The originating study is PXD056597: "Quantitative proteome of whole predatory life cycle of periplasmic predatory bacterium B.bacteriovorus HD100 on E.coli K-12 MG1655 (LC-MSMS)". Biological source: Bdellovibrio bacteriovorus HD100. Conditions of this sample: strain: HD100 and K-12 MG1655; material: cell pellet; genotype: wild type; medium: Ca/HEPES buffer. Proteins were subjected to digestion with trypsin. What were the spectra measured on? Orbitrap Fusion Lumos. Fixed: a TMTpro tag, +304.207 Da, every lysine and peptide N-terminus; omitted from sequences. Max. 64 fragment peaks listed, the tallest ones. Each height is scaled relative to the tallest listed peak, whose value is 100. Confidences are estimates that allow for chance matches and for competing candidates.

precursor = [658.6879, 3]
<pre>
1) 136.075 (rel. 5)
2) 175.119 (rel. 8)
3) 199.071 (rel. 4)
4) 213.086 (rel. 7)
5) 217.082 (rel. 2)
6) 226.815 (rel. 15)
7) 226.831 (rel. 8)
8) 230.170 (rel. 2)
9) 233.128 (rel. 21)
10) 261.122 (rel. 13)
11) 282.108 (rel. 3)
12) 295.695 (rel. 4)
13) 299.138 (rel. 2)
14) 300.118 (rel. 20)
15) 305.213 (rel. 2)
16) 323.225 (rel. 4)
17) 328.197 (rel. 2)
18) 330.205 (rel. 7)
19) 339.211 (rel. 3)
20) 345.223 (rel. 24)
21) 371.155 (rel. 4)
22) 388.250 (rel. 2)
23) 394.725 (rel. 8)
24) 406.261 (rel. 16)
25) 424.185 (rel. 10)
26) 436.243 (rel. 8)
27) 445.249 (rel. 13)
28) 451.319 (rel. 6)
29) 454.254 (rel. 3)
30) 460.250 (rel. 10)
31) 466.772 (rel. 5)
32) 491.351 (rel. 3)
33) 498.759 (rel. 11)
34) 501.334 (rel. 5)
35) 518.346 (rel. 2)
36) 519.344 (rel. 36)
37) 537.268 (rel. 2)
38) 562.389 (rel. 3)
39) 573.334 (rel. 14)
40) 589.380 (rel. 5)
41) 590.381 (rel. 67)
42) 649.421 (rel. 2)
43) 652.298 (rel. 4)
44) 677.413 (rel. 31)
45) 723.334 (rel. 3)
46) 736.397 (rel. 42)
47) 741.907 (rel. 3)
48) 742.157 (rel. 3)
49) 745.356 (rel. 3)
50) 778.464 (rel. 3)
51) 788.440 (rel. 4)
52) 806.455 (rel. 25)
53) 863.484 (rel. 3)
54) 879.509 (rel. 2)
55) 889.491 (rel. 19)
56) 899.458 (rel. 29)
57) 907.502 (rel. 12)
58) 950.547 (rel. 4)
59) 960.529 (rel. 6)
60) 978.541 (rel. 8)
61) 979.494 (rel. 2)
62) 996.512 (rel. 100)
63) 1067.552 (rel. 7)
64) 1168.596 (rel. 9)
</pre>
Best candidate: TIASETAPYYLDAVR
Estimated confidence: 60%
Alternative assignments: TLASETAPYYLDAVR, probability 40%
Observed mass: 1973.042 Da
Annotated peaks (first sequence):
mz,ion
175.119,y1 +R
345.223,y3 +AV
460.250,y4 +D
573.334,y5 +L
736.397,y6 +Y
899.458,y7 +Y
996.512,y8 +P
498.759,y8²⁺
1067.552,y9 +A
1168.596,y10 +T
406.261,b1 +T
519.344,b2 +I
590.381,b3 +A
677.413,b4 +S
806.455,b5 +E
907.502,b6 +T
978.541,b7 +A
328.197,y3-NH3
979.494,y8-NH3
501.334,b2-H2O
788.440,b5-H2O
889.491,b6-H2O
960.529,b7-H2O
491.351,a2
562.389,a3
649.421,a4
778.464,a5
879.509,a6
950.547,a7
199.071,internal-SE-H2O
217.082,internal-SE
233.128,internal-PY-CO
261.122,internal-PY
424.185,internal-PYY
537.268,internal-PYYL
652.298,internal-PYYLD
723.334,internal-PYYLDA
136.075,Y immonium
305.213,whole tag